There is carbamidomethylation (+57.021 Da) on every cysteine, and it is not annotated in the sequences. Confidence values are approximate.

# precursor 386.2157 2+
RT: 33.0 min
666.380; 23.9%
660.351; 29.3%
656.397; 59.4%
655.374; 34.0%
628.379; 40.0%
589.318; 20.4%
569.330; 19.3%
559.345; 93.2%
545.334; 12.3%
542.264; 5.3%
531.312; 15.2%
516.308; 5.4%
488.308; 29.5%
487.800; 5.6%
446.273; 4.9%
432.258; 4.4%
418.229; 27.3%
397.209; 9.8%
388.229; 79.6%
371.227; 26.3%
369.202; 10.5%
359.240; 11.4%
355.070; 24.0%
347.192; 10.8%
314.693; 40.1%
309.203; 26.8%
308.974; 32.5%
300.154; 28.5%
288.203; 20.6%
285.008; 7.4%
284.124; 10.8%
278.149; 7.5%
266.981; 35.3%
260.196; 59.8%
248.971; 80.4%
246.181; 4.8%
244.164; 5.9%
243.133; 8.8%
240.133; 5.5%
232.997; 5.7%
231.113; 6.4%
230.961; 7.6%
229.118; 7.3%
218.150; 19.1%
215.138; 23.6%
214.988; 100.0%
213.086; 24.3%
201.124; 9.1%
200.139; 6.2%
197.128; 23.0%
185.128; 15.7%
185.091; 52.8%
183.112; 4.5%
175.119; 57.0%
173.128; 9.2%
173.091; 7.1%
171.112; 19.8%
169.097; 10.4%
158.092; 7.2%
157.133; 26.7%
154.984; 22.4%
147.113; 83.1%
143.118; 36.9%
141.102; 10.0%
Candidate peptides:
1) DPALDLK 99%
Formula: C34H58N8O12 | Monoisotopic mass: 770.4174 Da | Bond coverage: 6 of 6 | Protein's organism: Homo sapiens | Precursor neutral mass: 770.417 Da | Stretches of unproven order: none
Peaks accounted for: y1 at 147.113, y2 at 260.196, y4 at 488.308, y5 at 559.345, y6 at 656.397, b2 at 213.086, b3 at 284.124, b4 at 397.209, a2 at 185.091, ALD internal at 300.154

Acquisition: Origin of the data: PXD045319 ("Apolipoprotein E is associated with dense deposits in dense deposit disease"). Sample organism: Homo sapiens. Recorded for this sample: material: laser-microdissected glomeruli (FFPE kidney biopsy); clinical group: dense deposit disease. Protease used: trypsin.